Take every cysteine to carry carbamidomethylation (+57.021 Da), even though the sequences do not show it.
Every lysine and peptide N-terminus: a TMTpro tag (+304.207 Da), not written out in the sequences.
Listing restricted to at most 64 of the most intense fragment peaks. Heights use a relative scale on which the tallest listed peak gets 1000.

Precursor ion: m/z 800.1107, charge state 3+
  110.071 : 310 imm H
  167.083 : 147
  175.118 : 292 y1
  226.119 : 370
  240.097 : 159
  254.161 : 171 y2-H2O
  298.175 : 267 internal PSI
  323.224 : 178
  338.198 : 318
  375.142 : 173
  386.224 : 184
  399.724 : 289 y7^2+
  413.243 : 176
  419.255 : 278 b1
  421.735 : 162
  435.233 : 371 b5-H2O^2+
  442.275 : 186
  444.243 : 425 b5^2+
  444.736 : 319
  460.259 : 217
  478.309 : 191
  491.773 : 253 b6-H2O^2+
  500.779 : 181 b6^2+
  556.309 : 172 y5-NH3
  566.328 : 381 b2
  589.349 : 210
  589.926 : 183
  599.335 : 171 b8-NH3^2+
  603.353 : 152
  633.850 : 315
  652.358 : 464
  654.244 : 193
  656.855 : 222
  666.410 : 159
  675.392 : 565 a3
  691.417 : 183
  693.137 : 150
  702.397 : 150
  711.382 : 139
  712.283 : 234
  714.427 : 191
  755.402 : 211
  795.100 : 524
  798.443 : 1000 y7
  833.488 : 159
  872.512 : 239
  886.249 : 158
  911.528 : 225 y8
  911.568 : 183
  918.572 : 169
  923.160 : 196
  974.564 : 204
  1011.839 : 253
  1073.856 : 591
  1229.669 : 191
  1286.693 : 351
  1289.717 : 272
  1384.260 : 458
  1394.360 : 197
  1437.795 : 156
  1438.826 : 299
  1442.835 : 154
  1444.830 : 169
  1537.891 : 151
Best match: NFHPSILTCLLPQLTSPR - 85%
PTMs: only the fixed ones
Theoretical neutral mass: 2397.3163 Da
Error: -2.5 ppm
Bonds covered: 7 of 17
Protein match: Cullin-associated NEDD8-dissociated protein 1 (CAND1, Q86VP6)
Taxon: Homo sapiens
Cleavage: one end was not made by the enzyme
Order taken from the database: H3-S5, L7-L10, P12-P17

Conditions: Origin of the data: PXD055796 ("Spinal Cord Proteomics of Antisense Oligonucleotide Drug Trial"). organism=Homo sapiens. Recorded for this sample: run type: fraction series; material: spinal cord tissue; extract: high-pH reversed-phase peptide fraction; fraction: 54. Digested with trypsin. Note that the data were acquired on Orbitrap Astral with HCD fragmentation.